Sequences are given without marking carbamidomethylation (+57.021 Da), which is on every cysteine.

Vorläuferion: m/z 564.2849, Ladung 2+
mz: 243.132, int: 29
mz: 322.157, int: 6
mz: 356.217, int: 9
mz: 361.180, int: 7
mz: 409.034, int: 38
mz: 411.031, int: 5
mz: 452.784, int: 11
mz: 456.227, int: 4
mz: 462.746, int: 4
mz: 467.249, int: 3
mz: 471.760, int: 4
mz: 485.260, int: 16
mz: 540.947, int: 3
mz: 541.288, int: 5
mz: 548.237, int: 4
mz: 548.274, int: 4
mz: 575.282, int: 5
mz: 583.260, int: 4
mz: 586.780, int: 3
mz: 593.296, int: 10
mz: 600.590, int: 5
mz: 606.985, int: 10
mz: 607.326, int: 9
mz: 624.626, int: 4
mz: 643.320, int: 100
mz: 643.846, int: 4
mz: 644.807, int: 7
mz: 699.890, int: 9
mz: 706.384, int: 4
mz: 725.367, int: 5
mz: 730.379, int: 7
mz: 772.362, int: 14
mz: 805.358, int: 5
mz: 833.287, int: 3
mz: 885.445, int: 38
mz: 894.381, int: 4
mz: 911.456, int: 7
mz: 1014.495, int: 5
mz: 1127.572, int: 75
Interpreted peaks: 243.132: b2; 322.157: y6++; 356.217: b3; 361.180: y3; 467.249: b4-H2O; 485.260: b4; 643.320: y6; 772.362: y7; 885.445: y8; 1014.495: y9; 1127.572: precursor
Plausible peptides:
1) IELEPGQEGR	99%
Theoretical neutral mass: 1126.5619 Da | Matched intensity: 62% | Neutral mass: 1126.555 Da | Stretches of unproven order: P5-Q7, E8-R10

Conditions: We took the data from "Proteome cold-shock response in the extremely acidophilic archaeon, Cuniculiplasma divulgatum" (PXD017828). This one is from Cuniculiplasma divulgatum. Recorded for this sample: strain: S5 (JCM 30642T); material: cells; medium: modified DSMZ medium 88. Proteins were proteolysed with trypsin.